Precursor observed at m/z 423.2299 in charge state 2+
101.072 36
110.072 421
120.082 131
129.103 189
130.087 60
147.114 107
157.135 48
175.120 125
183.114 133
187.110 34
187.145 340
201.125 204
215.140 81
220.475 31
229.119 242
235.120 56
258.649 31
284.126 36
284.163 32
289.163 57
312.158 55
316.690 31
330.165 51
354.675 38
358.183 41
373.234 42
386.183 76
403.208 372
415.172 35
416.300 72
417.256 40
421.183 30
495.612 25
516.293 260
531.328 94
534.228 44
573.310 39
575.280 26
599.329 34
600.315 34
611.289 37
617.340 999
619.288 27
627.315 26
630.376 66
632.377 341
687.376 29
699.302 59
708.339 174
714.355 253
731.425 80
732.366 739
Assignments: 175.12 -> y1, 187.15 -> internal TL-CO, 201.13 -> a2, 215.14 -> internal TL, 229.12 -> b2, 258.65 -> y4(2+), 289.16 -> y2, 312.16 -> b3-H2O, 330.17 -> b3, 386.18 -> y3-NH3, 403.21 -> y3, 516.29 -> y4, 599.33 -> y5-H2O, 600.32 -> y5-NH3, 617.34 -> y5, 714.36 -> y6-H2O, 732.37 -> y6
Rank 1: LDTLNNR
Chance of being right: 0.99
Also possible: none
Modifications: none; Formula: C34H60N12O13; Monoisotopic mass: 844.4403 Da; Precursor error: +5.9 ppm; Share of listed intensity explained: 59%; Bond coverage: 6 of 6; From protein: 6-phosphofructokinase (C3Y92_04620, A0A4P6HJD3); Location: 178-184

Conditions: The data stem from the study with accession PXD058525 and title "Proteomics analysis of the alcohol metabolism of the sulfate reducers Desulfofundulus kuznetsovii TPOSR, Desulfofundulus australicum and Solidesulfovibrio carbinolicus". Sample details: material: cells; genotype: wild type; treatment: electron donor: ethanol; dose: 20 mM; medium: sulfate basal medium with cobalt and vitamin B12; time: mid-exponential phase. For digestion, trypsin was used. Acquisition: HCD on Orbitrap Exploris 480.